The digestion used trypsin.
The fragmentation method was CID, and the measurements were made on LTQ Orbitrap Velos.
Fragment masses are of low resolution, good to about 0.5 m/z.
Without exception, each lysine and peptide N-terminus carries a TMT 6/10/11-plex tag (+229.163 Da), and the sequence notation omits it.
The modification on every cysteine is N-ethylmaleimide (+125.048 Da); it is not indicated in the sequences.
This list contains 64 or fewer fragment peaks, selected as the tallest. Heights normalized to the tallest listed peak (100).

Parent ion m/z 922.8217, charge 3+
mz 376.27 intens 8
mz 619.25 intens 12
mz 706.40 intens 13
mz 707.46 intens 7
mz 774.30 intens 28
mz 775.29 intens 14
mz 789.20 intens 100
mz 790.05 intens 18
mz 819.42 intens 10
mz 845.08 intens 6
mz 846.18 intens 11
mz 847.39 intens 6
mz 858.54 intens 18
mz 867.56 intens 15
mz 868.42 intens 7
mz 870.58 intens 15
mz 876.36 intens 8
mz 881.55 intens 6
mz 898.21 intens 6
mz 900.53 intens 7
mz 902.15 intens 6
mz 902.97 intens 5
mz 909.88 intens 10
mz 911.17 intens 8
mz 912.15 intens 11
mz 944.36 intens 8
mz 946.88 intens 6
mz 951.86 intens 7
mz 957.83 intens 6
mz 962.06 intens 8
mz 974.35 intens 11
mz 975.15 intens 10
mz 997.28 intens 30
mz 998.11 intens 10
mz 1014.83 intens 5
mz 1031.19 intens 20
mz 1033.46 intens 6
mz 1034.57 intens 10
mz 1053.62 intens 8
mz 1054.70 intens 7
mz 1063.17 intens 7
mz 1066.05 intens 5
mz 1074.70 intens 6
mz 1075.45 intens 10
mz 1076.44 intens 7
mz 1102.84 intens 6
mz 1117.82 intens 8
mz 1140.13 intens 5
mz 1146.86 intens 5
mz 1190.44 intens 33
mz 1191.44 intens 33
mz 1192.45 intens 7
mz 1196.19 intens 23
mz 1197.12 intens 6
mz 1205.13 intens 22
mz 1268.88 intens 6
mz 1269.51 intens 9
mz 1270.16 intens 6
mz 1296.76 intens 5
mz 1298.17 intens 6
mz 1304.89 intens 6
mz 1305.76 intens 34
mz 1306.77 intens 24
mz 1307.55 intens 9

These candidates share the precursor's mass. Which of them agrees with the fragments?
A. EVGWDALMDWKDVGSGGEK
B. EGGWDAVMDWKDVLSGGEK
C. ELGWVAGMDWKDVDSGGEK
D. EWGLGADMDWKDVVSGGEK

Option B. Matched b and y ions by option: 8 for A, 21 for B, 9 for C and 9 for D.

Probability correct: 99%
Ions assigned: y_10++ (789.20); b_9 (1190.44); y_14++ (997.28); b_5 (774.30); b_18++ (1196.19); b_14++ (1031.19); b_11-H2O++ (858.54); b_11++ (867.56); b_5 M+1 (775.29); y_5 (706.40); y_4 (619.25); y_12++ (912.15); b_13++ (974.35); y_6 (819.42); b_8 (1075.45); y_1 (376.27); b_7 (944.36); b_8 M+1 (1076.44); y_5 M+1 (707.46); y_7-H2O (900.53); y_8 (1033.46); b_15++ (1074.70)